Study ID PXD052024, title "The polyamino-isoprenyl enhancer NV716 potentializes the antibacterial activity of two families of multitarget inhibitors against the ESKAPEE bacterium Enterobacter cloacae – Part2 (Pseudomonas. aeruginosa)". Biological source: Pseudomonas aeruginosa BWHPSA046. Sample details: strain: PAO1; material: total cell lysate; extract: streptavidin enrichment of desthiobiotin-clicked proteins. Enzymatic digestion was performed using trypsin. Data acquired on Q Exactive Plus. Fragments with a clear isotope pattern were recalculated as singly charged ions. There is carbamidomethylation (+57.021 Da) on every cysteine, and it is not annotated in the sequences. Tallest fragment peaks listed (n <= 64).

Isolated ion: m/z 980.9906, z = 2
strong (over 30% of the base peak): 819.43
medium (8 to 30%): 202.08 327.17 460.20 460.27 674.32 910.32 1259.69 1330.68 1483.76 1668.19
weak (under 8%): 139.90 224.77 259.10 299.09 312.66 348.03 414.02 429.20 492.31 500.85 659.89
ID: NSGIGDGTQQAIPAALYER (prob. 90%)
Modified residues: none
Intensity explained: 47%
Cleavages seen: 5 of 18
Matched peaks: b_2 202.08, b_3 259.10, b_5 429.20, y_7 819.43, y_11 1259.69